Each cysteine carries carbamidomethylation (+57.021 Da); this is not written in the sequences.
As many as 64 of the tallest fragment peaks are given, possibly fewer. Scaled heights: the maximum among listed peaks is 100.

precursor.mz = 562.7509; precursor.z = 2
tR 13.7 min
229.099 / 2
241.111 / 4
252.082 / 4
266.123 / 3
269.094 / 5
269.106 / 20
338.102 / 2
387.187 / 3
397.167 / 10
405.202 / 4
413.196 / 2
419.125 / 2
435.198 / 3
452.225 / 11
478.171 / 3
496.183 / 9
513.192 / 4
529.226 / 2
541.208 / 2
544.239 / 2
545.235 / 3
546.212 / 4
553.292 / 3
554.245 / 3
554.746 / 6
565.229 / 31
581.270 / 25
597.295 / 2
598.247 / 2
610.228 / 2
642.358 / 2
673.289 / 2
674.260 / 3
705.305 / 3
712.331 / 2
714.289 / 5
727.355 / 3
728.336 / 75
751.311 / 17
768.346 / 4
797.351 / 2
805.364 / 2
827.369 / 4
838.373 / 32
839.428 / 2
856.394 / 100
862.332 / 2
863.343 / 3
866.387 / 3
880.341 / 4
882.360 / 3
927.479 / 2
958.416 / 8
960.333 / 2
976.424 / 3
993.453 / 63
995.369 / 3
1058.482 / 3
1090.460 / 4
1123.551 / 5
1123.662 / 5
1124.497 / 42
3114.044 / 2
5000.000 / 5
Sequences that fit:
* MHQFEYGGR	confident, 99%
PTMs: none
Molecular formula: C49H69N15O14S
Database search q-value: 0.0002
Precursor neutral mass: 1123.487 Da
Peaks accounted for:
229.099 / 2 unknown
241.111 / 4 a2
252.082 / 4 unknown
266.123 / 3 HQ internal
269.094 / 5 unknown
269.106 / 20 b2
338.102 / 2 unknown
387.187 / 3 unknown
397.167 / 10 b3
405.202 / 4 unknown
413.196 / 2 HQF internal
419.125 / 2 unknown
435.198 / 3 y4-NH3
452.225 / 11 y4
478.171 / 3 unknown
496.183 / 9 unknown
513.192 / 4 unknown
529.226 / 2 unknown
541.208 / 2 unknown
544.239 / 2 b4
545.235 / 3 unknown
546.212 / 4 unknown
553.292 / 3 unknown
554.245 / 3 precursor-NH3++
554.746 / 6 unknown
565.229 / 31 unknown
581.270 / 25 y5
597.295 / 2 unknown
598.247 / 2 unknown
610.228 / 2 unknown
642.358 / 2 unknown
673.289 / 2 unknown
674.260 / 3 unknown
705.305 / 3 unknown
712.331 / 2 unknown
714.289 / 5 unknown
727.355 / 3 unknown
728.336 / 75 y6
751.311 / 17 unknown
768.346 / 4 unknown
797.351 / 2 unknown
805.364 / 2 unknown
827.369 / 4 unknown
838.373 / 32 y7-H2O
839.428 / 2 unknown
856.394 / 100 y7
862.332 / 2 unknown
863.343 / 3 unknown
866.387 / 3 unknown
880.341 / 4 unknown
882.360 / 3 unknown
927.479 / 2 unknown
958.416 / 8 unknown
960.333 / 2 unknown
976.424 / 3 y8-NH3
993.453 / 63 y8
995.369 / 3 unknown
1058.482 / 3 unknown
1090.460 / 4 unknown
1123.551 / 5 unknown
1123.662 / 5 unknown
1124.497 / 42 precursor
3114.044 / 2 unknown
5000.000 / 5 unknown

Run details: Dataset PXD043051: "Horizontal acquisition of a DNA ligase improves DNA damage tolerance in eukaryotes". Species of origin: Adineta vaga. The sample: material: whole animal soluble protein extract. The proteins had been digested by trypsin. Spectrometer: timsTOF Pro.